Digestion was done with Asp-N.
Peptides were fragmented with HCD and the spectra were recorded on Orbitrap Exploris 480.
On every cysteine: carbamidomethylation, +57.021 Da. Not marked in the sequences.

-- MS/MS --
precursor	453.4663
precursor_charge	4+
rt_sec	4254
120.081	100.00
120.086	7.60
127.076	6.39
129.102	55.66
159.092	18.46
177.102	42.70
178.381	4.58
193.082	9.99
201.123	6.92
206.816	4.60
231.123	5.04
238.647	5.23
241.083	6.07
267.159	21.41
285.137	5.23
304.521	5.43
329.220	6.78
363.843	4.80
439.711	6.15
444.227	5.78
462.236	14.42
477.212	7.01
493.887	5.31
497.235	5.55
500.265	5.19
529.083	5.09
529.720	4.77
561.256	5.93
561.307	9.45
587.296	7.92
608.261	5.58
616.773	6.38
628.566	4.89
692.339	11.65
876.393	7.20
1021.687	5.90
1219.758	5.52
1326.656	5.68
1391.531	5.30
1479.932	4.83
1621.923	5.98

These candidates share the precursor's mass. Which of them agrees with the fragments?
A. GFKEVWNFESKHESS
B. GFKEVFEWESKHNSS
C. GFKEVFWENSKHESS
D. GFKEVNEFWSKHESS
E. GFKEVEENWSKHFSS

Final answer: E, GFKEVEENWSKHFSS.

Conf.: 99%
Fragment matches:
y2 193.08
y4 477.21
y6 692.34
y7^2 439.71
y9^2 561.26
b4 462.24
b5 561.31
y5-H2O 587.30
y10-H2O^2 616.77
b4-H2O 444.23
a2 177.10
int. HF 285.14
int. SKHF 500.27
Imm-F 120.08
Imm-W 159.09